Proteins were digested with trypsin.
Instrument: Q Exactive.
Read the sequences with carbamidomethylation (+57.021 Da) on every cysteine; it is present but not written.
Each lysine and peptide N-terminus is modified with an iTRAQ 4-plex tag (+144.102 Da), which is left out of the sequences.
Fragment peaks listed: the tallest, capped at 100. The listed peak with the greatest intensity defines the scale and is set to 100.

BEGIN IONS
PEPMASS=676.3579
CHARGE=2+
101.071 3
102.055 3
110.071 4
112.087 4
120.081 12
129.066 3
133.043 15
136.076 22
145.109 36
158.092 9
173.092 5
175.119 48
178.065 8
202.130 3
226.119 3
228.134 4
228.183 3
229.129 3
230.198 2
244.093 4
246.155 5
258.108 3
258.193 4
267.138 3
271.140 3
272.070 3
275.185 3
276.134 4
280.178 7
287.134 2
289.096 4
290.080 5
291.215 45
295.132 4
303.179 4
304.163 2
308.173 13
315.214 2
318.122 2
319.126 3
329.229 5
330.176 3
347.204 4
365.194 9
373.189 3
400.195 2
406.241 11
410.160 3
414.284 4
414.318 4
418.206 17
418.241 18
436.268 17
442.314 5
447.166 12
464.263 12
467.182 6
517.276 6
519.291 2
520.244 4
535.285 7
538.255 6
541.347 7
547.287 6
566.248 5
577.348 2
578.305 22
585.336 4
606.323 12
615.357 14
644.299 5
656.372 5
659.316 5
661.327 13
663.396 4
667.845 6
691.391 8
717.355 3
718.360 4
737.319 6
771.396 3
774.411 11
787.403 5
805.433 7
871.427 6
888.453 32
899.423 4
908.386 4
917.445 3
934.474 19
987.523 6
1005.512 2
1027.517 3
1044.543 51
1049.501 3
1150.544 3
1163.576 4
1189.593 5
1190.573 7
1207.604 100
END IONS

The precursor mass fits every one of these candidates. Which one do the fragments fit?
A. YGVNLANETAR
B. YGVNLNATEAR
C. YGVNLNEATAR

C
The counts of b and y ions that match are 14 for A, 14 for B and 18 for C.

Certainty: 0.99
Fragment annotation:
immonium E: 102.055
immonium R-NH3: 112.087
immonium Y: 136.076
whole tag: 145.109
y1-NH3: 158.092
int. AT: 173.092
y1: 175.119
int. NL: 228.134
y2-NH3: 229.129
int. NE: 244.093
y2: 246.155
int. GVN: 271.140
a1: 280.178
b1: 308.173
y3-NH3: 330.176
y3: 347.204
b2: 365.194
y4: 418.241
a3: 436.268
b3: 464.263
y5: 547.287
b4: 578.305
y6-NH3: 644.299
y6: 661.327
a5: 663.396
parent-NH3(2+): 667.845
b5: 691.391
y7: 774.411
b6: 805.433
y8-NH3: 871.427
y8: 888.453
b7-NH3: 917.445
b7: 934.474
y9: 987.523
b8: 1005.512
y10-NH3: 1027.517
y10: 1044.543